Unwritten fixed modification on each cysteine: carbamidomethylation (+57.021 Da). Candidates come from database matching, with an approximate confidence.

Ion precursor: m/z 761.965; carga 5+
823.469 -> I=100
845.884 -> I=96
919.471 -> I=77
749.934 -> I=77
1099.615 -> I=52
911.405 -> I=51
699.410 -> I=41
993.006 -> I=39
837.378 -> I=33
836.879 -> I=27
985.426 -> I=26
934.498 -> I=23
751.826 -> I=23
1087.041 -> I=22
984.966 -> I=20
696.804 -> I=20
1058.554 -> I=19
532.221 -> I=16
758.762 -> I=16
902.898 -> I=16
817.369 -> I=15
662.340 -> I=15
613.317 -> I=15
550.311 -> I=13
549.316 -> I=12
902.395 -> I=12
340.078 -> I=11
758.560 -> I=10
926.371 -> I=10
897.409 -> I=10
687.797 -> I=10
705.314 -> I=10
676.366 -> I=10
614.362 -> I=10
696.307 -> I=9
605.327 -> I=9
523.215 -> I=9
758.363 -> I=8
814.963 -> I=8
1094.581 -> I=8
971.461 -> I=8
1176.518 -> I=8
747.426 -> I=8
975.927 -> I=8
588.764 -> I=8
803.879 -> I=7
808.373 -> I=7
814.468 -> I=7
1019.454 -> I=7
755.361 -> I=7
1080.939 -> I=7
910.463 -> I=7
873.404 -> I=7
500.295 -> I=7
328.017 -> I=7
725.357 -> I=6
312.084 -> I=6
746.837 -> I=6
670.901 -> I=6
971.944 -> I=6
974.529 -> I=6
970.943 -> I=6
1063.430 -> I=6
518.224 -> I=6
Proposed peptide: not identified
Observed mass: 3804.789 Da

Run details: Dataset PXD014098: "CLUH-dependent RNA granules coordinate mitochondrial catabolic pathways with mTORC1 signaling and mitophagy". In terms of species, the sample is from Mus musculus. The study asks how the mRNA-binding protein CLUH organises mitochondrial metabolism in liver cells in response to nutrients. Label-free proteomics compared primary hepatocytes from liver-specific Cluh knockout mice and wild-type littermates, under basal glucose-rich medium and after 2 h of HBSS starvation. Protease for the digest: trypsin. The peptide ions were fragmented by HCD; the mass spectrometer was Q Exactive.